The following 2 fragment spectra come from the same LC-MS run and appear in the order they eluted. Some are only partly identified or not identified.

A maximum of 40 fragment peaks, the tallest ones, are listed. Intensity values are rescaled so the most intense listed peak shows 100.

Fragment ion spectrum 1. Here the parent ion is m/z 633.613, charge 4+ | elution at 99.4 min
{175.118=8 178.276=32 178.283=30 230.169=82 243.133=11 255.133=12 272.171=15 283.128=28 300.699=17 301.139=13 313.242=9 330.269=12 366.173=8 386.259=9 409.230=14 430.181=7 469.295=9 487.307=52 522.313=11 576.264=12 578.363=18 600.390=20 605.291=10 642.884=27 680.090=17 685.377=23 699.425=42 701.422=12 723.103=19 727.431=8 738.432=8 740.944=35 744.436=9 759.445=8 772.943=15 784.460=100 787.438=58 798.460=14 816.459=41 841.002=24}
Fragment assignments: 175.118: y1, 230.169: cleaved tag, 272.171: y2, 409.230: y3, 522.313: y4, 578.363: y7²⁺, 600.390: internal LEK(tmt), 642.884: y8²⁺, 685.377: y5, 699.425: y9²⁺, 740.944: y10-CH4SO²⁺, 759.445: a4, 772.943: y10²⁺, 784.460: y11-CH4SO²⁺, 787.438: b4, 798.460: y6, 816.459: y11²⁺
Proposed peptide: (tmt)-SIEK(succ)ISM(ox)LEK(tmt)IYIHPR, probable, 90%
Mods: a TMT 6/10/11-plex tag on the N-terminus, succinylation on K4, oxidation on M7 and a TMT 6/10/11-plex tag on K10
Molecular formula: C109[13C]8H193N25[15N]2O32S
Monoisotopic mass: 2530.4235 Da
Bonds covered: 12 of 15

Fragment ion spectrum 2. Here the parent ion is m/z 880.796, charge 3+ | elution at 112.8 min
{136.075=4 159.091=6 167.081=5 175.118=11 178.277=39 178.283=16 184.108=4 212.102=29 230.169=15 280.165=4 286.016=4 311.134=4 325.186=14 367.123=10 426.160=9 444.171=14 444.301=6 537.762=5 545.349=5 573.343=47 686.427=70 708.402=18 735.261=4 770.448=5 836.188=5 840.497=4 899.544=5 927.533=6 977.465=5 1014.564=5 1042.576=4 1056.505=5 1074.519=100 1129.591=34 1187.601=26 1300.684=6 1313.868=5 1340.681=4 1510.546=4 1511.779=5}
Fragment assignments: 175.118: y1, 184.108: internal PN-CO, 212.102: internal PN, 230.169: cleaved tag, 325.186: internal PNI, 367.123: internal PD(-h2o)GD, 444.171: internal PGSSD, 444.301: b2, 537.762: y10²⁺, 545.349: a3, 573.343: b3, 686.427: b4, 708.402: y6, 840.497: b6, 927.533: b7, 977.465: y9, 1014.564: b8, 1056.505: y10-H2O, 1074.519: y10, 1129.591: b9, 1187.601: y11, 1300.684: y12, 1340.681: b11, 1511.779: y14
Proposed peptide: (tmt)-TLEIPGSSDPNIIPD(-h2o)GDFSSLVR, uncertain, 45%; or (tmt)-TLEIPGSSDPNIIPDGD(-h2o)FSSLVR, uncertain, 45%

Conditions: Species listed for the study: Canis lupus familiaris and Angiostrongylus vasorum. The sample: material: serum; health: healthy; tmt channels: Angiostrongylus vasorum ESP-treated and PBS control, 5 dogs each; extract: post-polymer N-terminal peptides (TAILS). Digestion: trypsin. Instrument and fragmentation method: Orbitrap Fusion Lumos, HCD.